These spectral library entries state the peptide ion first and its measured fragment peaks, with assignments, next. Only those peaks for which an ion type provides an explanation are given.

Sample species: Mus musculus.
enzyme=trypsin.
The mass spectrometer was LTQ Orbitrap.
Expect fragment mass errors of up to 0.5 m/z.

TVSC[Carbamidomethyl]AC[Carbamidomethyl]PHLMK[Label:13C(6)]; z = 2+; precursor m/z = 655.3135
[1158.30,31] b10 isotope
[1157.23,101] b10
[1110.27,58] y9 isotope
[1109.19,348] y9
[1027.31,25] b9 isotope
[1026.25,116] b9
[1022.17,85] y8
[913.16,49] b8
[863.39,28] y7 isotope
[862.35,164] y7
[791.26,120] y6
[646.09,125] prec-H2O++
[632.25,25] y5 isotope
[631.32,202] y5
[555.27,1000] y9++
[511.80,61] y8++
[448.09,54] b4
Confidence in the match: confident

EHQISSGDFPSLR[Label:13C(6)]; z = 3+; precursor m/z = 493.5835
[1002.50,43] b9 isotope
[1001.36,113] b9
[855.40,37] b8 isotope
[854.25,130] b8
[740.48,53] y6
[625.41,119] y5
[595.26,54] b5
[549.70,36] b10++
[508.23,53] b4
[479.31,174] y4 isotope
[478.38,1000] y4
[427.79,130] b8++
[381.30,76] y3
[313.33,181] y5++
[239.76,203] y4++
Confidence in the match: confident

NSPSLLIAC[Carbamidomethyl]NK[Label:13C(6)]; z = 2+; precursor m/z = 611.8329
[1021.36,313] y9
[796.21,68] b8
[778.33,68] b8-H2O
[724.33,144] y6
[707.25,134] b7-H2O or y6-NH3
[602.70,751] prec-H2O++
[594.33,406] b6-H2O or y5-NH3
[593.34,245] y5-H2O
[554.84,45] y10++
[511.22,1000] y9++
[498.17,300] y4
[427.28,148] y3
[410.19,40] y3-NH3
[267.21,39] y2
Confidence in the match: confident